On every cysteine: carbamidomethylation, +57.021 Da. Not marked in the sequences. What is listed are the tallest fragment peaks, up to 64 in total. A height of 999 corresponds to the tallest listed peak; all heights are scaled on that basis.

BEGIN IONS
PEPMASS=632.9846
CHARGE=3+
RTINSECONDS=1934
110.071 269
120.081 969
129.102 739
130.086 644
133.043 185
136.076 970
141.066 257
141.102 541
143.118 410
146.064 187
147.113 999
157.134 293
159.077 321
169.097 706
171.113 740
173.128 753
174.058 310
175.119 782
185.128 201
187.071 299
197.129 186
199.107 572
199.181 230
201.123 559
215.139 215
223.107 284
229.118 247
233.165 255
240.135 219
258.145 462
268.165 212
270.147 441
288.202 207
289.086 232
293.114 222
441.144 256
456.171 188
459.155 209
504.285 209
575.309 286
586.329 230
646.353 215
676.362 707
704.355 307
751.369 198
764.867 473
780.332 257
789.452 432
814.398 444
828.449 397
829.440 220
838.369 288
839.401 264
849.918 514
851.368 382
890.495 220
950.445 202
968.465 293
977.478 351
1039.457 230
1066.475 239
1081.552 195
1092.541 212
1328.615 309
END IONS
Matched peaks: y(1) 147.113, y(6) 704.355, y(8) 968.465, y(9) 1081.552, y(11) 1328.615, y(13)^2 764.867, y(14)^2 814.398, y(15)^2 849.918, b(2) 199.107, b(3) 270.147, y(1)-H2O 129.102, y(1)-NH3 130.086, y(2)-H2O 258.145, y(8)-H2O 950.445, a(2) 171.113, internal PAV 268.165, C(cam) immonium 133.043
Putative peptide: TPAVSISCLELSNNLEK with a sodium ion in place of a proton (+21.982 Da); the site is not settled
Confidence: very likely
Organism: Homo sapiens
Neutral mass: 1895.932 Da

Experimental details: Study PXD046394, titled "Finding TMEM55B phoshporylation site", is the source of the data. This one is from Homo sapiens. Sample details: strain: U2OS; material: cells; genotype: TMEM55B wild type-GFP expression (adenovirus); treatment: sodium arsenite; dose: 300 µM; time: 2 h; extract: GFP pull-down, gel band, chymotrypsin digest. Instrument: Orbitrap Fusion Lumos; fragmentation: HCD.